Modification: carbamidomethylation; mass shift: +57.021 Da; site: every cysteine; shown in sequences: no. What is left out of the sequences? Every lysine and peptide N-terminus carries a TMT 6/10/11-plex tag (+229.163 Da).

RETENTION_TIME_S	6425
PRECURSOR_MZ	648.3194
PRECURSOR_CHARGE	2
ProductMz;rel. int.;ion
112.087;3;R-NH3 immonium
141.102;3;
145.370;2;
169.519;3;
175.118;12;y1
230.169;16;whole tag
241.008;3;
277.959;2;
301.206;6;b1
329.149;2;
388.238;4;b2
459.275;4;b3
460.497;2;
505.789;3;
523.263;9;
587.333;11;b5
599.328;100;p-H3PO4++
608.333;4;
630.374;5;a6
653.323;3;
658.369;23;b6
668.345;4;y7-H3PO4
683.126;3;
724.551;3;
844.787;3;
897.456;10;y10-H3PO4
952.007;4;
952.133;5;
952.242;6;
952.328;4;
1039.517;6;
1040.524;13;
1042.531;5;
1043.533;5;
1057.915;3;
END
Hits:
* ASAAGAPAS(ph)QR	0.99
PTMs: phosphorylation on S9
Monoisotopic mass: 1294.6234 Da
Precursor error: +0.7 ppm
Bond coverage: 6 of 10
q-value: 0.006
Observed mass: 1294.624 Da
Residues whose order the peaks leave open: A4-G5, P7-Q10

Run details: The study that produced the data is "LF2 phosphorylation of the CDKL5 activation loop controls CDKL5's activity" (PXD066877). This one is from Chlamydomonas reinhardtii. Recorded for this sample: method: TMT 6-plex, Q Exactive Plus. Protein cleavage by trypsin. Fragmentation method: HCD.